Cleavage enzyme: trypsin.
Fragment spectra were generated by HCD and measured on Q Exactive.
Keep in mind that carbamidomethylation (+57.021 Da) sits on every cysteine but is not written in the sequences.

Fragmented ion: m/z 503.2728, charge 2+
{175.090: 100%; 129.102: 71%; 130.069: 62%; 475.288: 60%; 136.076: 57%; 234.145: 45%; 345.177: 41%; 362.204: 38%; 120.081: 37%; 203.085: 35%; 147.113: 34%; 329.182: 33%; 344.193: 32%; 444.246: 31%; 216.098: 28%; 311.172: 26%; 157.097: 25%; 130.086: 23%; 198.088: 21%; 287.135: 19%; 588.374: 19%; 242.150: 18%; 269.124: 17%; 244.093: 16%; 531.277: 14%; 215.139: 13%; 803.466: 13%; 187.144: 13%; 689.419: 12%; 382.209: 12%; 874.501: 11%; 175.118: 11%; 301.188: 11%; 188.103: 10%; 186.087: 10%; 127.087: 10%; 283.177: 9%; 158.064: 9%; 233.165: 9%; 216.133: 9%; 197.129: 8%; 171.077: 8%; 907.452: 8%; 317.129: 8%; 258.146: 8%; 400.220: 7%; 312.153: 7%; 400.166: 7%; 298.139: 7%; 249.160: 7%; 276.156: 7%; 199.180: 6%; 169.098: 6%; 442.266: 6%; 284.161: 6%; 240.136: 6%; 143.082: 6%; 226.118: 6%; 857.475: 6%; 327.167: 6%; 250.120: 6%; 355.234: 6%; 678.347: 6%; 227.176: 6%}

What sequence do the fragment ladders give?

Given a precursor m/z of 503.2728 and a charge of 2+, the neutral mass equals 1004.531 Da.

From a start of water plus a proton (19.018), the y ions read from the C-terminal end:
y1 147.113: +128.095 = K
y2 234.145: +87.032 = S
y3 362.204: +128.059 = Q
y4 475.288: +113.084 = L/I
y5 588.374: +113.086 = L/I
y6 689.419: +101.045 = T
y7 803.466: +114.047 = N
y8 874.501: +71.035 = A
Whole peptide (MH+) minus the last y ion: 131.04 = M

b series from the N-terminal end, starting value H+ (1.007):
b2 203.085: +202.078 = a gap that may be A + M, or D + S, or T + T (this step gives no order)
b3 317.129: +114.044 = N

Spectrum assigned to MANTIIQSK (calc. 1004.532 Da). These steps cannot tell L from I.

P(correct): 99%
Ions assigned:
mz,ion
175.090,a2
129.102,y1-H2O
475.288,y4
234.145,y2
345.177,y3-NH3
362.204,y3
203.085,b2
147.113,y1
329.182,int. NTI
344.193,y3-H2O
216.098,int. NT
311.172,int. NTI-H2O
130.086,y1-NH3
198.088,int. NT-H2O
287.135,int. ANT
588.374,y5
242.150,int. IQ
269.124,int. ANT-H2O
215.139,int. TI
803.466,y7
187.144,int. TI-CO
689.419,y6
874.501,y8
188.103,int. NT-CO
186.087,int. AN
216.133,y2-H2O
197.129,int. TI-H2O
317.129,b3
400.220,int. ANTI
400.166,b4-H2O
199.180,int. II-CO
442.266,int. NTII
857.475,y8-NH3
355.234,int. IIQ
227.176,int. II